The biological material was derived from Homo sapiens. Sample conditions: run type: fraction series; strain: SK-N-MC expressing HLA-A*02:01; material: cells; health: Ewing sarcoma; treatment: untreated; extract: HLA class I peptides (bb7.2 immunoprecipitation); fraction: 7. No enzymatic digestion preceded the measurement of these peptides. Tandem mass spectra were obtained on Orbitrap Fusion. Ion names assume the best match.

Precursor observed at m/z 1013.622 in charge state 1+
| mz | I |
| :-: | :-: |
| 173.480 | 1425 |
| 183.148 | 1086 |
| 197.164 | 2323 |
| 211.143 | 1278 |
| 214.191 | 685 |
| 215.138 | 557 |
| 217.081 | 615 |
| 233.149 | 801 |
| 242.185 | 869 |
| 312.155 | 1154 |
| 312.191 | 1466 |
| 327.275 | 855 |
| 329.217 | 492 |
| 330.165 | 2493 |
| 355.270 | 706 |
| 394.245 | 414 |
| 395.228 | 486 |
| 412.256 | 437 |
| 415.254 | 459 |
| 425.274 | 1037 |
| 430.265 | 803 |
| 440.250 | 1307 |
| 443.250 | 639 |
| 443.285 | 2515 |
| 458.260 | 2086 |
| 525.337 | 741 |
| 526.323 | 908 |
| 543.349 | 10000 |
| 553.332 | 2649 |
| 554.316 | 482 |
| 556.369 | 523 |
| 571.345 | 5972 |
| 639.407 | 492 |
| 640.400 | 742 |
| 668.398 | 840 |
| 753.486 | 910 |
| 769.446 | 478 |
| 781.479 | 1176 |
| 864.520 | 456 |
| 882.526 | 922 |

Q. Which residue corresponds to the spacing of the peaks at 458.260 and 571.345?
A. A residue mass of 113.084, that of leucine or isoleucine (L/I), matches the observed gap of 113.085.

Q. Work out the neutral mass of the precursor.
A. It is 1012.615 Da, since (m/z − 1.00728) × 1 gives that value.

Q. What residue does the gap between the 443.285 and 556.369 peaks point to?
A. The observed gap, 113.084, agrees with the residue mass of leucine or isoleucine (L/I), 113.084.

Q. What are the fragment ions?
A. 543.349 [a5]; 571.345 [b5]; 553.332 [b5-H2O]; 443.285 [y4]; 330.165 [internal LSE]; 458.260 [b4]; 312.191 [internal PLT]; 440.250 [b4-H2O]; 211.143 [internal IP]; 781.479 [b7]; 312.155 [internal LSE-H2O]; 183.148 [internal IP-CO]; 425.274 [y4-H2O]; 882.526 [b8]; 753.486 [a7]; 242.185 [b2]; 668.398 [b6]; 430.265 [a4]; 233.149 [y2]; 640.400 [a6]; 214.191 [a2]; 443.250 [internal LSEI]; 217.081 [internal SE]; 215.138 [y2-H2O]; 556.369 [y5]; 329.217 [b3]; 554.316 [b5-NH3]; 864.520 [b8-H2O]

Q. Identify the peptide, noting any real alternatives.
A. KLSEIPLTL
Estimated probability: 99%